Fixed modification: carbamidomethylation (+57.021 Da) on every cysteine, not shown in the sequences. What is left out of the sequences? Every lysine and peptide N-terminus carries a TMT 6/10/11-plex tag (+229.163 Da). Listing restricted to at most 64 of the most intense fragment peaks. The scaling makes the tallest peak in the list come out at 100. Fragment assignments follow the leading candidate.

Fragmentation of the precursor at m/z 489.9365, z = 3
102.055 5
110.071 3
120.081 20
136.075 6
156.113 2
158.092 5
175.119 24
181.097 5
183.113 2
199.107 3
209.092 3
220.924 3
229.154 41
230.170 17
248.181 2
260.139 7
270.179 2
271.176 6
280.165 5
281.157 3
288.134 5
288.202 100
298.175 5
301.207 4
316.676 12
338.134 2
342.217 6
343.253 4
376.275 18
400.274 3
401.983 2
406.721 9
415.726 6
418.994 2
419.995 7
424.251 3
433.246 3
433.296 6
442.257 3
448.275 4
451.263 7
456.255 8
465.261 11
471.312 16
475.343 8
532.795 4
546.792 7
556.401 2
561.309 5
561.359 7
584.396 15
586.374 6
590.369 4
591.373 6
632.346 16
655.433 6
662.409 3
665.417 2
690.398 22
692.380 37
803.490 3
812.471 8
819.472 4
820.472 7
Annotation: y2 = 229.154 | b2 = 424.251 | b3 = 561.309 | b3(2+) = 281.157 | b4 = 632.346 | b4(2+) = 316.676 | b6(2+) = 415.726 | b7(2+) = 465.261 | b8(2+) = 546.792 | b6-H2O(2+) = 406.721 | b7-H2O(2+) = 456.255 | internal PTV-H2O = 280.165 | internal PTV = 298.175 | Imm-H = 110.071 | Imm-F = 120.081 | Imm-Y = 136.075 | cleaved tag = 230.170
Candidate: GHHAPTVYFPL
Confidence: firm
Also possible: -
Cleavages seen: 7 of 10; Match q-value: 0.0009; Cleavage: one end was not made by the enzyme

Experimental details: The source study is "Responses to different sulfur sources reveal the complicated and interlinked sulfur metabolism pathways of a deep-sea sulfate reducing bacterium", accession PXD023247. This sample is of Oceanidesulfovibrio marinus origin. Experimental condition: run type: fraction series; strain: CS1; material: cells. Digestion of the proteins employed trypsin. Recorded with HCD fragmentation (instrument: Q Exactive Plus).